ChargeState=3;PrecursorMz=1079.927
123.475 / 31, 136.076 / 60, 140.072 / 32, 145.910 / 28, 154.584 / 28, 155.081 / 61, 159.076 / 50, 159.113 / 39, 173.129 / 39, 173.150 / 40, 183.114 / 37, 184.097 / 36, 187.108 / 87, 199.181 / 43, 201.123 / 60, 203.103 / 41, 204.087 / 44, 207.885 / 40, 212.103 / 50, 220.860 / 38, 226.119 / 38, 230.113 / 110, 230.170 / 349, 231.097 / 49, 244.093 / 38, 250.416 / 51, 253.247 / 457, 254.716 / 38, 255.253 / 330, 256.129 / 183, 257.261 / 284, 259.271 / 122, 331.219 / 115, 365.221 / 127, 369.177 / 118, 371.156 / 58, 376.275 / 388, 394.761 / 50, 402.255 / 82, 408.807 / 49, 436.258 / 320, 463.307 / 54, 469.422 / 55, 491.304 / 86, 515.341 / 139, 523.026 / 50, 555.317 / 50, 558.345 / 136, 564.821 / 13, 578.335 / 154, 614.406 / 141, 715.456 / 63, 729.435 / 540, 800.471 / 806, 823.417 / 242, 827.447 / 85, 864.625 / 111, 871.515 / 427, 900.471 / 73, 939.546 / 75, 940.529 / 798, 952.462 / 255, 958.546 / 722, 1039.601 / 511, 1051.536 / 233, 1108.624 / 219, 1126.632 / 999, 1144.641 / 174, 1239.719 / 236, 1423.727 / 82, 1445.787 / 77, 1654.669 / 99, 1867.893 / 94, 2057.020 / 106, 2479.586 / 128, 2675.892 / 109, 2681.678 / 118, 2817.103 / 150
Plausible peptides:
1. (tmt)-TALVDAASVSLLLTTTEASIVENMSDK(tmt) 99%
Modifications: a TMT 6/10/11-plex tag on the N-terminus and a TMT 6/10/11-plex tag on K27; Formula: C134[13C]8H243N31[15N]2O49S; Theoretical neutral mass: 3236.7467 Da; Intensity explained: 63%; From protein: Chaperonin CPN60-like 2, mitochondrial (KIW84_045874, A0A9D5AXS5); Residues: 535-561; Organism: Pisum sativum
Matched peaks: 159.076 is int AS | 159.113 is int SV-CO | 173.129 is int SL-CO | 183.114 is int SL-H2O | 187.108 is int SV | 201.123 is int SL | 203.103 is int TT | 212.103 is int AAS-H2O | 230.113 is int AAS | 230.170 is cleaved tag | 231.097 is int TE | 244.093 is int EN | 331.219 is b1 | 376.275 is y1 | 402.255 is b2 | 491.304 is y2 | 515.341 is b3 | 578.335 is y3 | 614.406 is b4 | 729.435 is b5 | 800.471 is b6 | 823.417 is y5 | 871.515 is b7 | 940.529 is b8-H2O | 952.462 is y6 | 958.546 is b8 | 1039.601 is b9-H2O | 1051.536 is y7 | 1126.632 is b10-H2O | 1144.641 is b10 | 1239.719 is b11-H2O

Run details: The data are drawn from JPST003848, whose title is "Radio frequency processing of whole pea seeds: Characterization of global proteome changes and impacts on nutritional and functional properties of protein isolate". The origin of the sample is Lathyrus oleraceus subsp. oleraceus. Recorded for this sample: material: seed protein isolate. Protease for the digest: trypsin. Acquisition instrument: Q Exactive.